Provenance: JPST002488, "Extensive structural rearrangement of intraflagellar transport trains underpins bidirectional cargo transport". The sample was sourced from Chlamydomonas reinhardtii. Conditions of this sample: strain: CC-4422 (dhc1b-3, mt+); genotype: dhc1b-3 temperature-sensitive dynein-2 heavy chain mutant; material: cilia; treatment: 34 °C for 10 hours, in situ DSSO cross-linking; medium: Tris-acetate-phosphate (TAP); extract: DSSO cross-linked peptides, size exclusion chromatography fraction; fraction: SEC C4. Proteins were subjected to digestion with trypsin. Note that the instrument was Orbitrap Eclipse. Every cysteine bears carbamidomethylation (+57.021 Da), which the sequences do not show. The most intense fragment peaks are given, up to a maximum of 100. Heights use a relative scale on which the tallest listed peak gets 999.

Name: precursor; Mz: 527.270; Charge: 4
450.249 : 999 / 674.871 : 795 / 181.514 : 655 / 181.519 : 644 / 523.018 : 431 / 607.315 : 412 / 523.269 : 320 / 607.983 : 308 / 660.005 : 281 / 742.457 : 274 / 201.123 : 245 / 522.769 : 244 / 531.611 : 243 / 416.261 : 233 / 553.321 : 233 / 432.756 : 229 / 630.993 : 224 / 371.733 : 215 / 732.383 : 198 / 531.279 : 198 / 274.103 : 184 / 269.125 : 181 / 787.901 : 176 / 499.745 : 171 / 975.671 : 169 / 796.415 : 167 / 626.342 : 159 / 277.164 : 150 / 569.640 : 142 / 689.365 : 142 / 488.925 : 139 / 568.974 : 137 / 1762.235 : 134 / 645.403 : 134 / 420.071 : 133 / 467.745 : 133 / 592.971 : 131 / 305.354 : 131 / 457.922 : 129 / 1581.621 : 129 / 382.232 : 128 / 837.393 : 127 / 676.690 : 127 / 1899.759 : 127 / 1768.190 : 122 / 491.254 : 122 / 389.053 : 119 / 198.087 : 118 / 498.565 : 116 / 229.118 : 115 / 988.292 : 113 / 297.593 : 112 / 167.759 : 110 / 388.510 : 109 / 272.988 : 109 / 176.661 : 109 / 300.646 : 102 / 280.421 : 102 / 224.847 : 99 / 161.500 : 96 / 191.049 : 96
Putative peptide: GASADLQDPGSKDTPLHVAAR
Reliability: 99%
Modified residues: none; Elemental formula: C88H144N28O32; Calculated mass: 2105.0501 Da; Matched intensity: 54%; Backbone bonds with an ion: 12 of 20; Source protein: Uncharacterized protein (CHLRE_01g008500v5, A0A2K3E5B2); Measured neutral mass: 2105.051 Da; Residues the ladder does not order: G1-A2, G10-D13, P15-L16, V18-R21
Interpreted peaks: y4 416.26, y5 553.32, y5++ 277.16, y7++ 382.23, y8++ 432.76, y12++ 626.34, y13++ 674.87, y13+++ 450.25, y14++ 732.38, y15++ 796.42, y15+++ 531.28, y16+++ 568.97, y17+++ 607.32, y18+++ 630.99, y19+++ 660.01, y15-NH3++ 787.90, b3-H2O 198.09, b4-H2O 269.13, b17-NH3++ 837.39, prec-H2O++++ 522.77, prec-NH3++++ 523.02, int. DL-CO 201.12, int. DL 229.12, int. SAD 274.10, prec-NH3++++ M+1 523.27, y15+++ M+1 531.61